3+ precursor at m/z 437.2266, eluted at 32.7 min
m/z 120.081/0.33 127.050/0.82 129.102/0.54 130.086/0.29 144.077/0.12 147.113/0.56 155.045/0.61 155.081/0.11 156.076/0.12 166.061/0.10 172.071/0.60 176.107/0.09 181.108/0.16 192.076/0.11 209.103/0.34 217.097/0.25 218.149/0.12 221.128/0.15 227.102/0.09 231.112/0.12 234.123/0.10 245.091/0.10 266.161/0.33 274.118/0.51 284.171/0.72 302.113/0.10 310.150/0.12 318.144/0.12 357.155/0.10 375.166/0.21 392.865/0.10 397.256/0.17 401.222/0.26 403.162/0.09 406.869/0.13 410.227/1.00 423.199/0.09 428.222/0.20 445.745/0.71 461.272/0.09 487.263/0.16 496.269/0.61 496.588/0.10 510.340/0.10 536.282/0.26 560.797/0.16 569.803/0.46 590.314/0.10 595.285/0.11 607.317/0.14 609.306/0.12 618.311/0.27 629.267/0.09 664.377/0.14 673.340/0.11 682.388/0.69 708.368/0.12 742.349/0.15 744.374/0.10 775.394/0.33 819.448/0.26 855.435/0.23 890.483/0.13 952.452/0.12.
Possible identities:
1. GNFTAHGDIIHK | confident
Modified residues: none; Chemical formula: C58H88N18O17; Calculated mass: 1308.6575 Da; Matched intensity: 64%; Bond coverage: 9 of 11; Measured neutral mass: 1308.658 Da; Residues the ladder does not order: G1-N2, G7-D8
Annotated peaks: 120.081 is immonium F; 129.102 is y(1)-H2O; 130.086 is y(1)-NH3; 144.077 is a(2); 147.113 is y(1); 155.045 is b(2)-NH3; 172.071 is b(2); 181.108 is internal-AH-CO; 209.103 is internal-AH; 266.161 is y(2)-H2O; 284.171 is y(2); 302.113 is b(3)-NH3; 310.150 is internal-TAH; 397.256 is y(3); 401.222 is y(7)-H2O²⁺; 403.162 is b(4)-NH3; 410.227 is y(7)²⁺; 423.199 is internal-HGDI; 445.745 is y(8)²⁺; 487.263 is y(9)-H2O²⁺; 496.269 is y(9)²⁺; 510.340 is y(4); 560.797 is y(10)-H2O²⁺; 569.803 is y(10)²⁺; 618.311 is y(11)-NH3²⁺; 664.377 is y(6)-H2O; 682.388 is y(6); 819.448 is y(7); 890.483 is y(8)

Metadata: Digested with trypsin. Fragmentation by HCD.